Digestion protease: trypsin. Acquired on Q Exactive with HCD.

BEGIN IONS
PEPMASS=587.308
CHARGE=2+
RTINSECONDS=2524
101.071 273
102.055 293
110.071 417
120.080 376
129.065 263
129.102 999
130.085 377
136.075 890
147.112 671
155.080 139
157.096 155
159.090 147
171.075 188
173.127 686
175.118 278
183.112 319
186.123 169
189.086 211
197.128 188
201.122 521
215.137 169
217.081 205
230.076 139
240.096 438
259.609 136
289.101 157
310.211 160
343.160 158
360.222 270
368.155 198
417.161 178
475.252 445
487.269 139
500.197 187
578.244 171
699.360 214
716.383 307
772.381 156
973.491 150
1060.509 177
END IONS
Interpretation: LSEQQLDNVK
Estimated confidence: 99%
Close rivals: none in contention
Molecular formula: C49H84N14O19
Calculated monoisotopic mass: 1172.6037 Da
Annotation:
Q immonium	101.071
E immonium	102.055
y(1)-H2O	129.102
y(1)-NH3	130.085
y(1)	147.112
a(2)	173.127
b(2)-H2O	183.112
b(2)	201.122
int LDN	343.160
y(3)	360.222
y(4)	475.252
b(6)	699.360
y(6)	716.383
y(8)	973.491
y(9)	1060.509